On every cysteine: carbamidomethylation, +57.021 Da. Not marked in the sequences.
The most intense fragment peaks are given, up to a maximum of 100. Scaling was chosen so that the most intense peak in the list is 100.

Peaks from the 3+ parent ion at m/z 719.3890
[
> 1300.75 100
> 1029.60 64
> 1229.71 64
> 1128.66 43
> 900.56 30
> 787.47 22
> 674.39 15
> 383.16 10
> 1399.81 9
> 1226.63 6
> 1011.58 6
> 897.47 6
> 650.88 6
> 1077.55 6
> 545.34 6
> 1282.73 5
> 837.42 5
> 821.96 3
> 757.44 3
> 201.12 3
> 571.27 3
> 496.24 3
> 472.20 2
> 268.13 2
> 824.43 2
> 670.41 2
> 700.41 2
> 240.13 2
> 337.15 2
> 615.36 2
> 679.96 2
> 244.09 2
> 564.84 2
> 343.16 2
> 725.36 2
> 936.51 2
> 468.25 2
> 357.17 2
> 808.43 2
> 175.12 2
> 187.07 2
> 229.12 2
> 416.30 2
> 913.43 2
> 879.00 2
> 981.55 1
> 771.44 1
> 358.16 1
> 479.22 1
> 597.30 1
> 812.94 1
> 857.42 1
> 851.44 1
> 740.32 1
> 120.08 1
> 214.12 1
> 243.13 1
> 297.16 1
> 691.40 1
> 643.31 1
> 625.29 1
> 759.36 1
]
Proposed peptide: EGVDLENVATVELLEELKR
P(correct): 0.99
PTMs: none
Elemental formula: C93H158N24O34
Share of listed intensity explained: 85%
Backbone bonds with an ion: 14 of 18
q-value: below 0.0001
Protein's organism: Toxoplasma gondii
Observed mass: 2155.145 Da
Order taken from the database: E1-G2, V3-L5, L17-K18
Assigned peaks: 175.12 (y1) | 187.07 (b2) | 201.12 (TV internal) | 214.12 (NV internal) | 229.12 (DL internal) | 243.13 (LE internal) | 244.09 (EN internal) | 268.13 (b3-H2O) | 343.16 (ENV internal) | 358.16 (DLE internal) | 383.16 (b4-H2O) | 416.30 (y3) | 472.20 (DLEN internal) | 496.24 (b5-H2O) | 545.34 (y4) | 564.84 (y9^2) | 615.36 (y10^2) | 625.29 (b6-H2O) | 650.88 (y11^2) | 674.39 (y5) | 691.40 (y12-H2O^2) | 700.41 (y12^2) | 757.44 (y13^2) | 787.47 (y6) | 812.94 (y14-H2O^2) | 821.96 (y14^2) | 900.56 (y7) | 1029.60 (y8) | 1128.66 (y9) | 1229.71 (y10) | 1300.75 (y11) | 1399.81 (y12)

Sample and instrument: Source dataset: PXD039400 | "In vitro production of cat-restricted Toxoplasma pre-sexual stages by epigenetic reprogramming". Organisms in this study: Homo sapiens and Toxoplasma gondii RH. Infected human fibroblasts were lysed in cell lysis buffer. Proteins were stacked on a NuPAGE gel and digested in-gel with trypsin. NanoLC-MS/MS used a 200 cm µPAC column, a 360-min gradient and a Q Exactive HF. Recorded for this sample: strain: RH AP2XII-1 mAID / AP2XI-2 mAID; material: infected human foreskin fibroblast cells; genotype: AP2XII-1 and AP2XI-2 conditional double knockdown (auxin-inducible degron); treatment: indole-3-acetic acid (AP2 depletion); time: 48 h; medium: DMEM with 10% fetal bovine serum. The digesting enzyme was trypsin. Spectra were acquired on Q Exactive HF.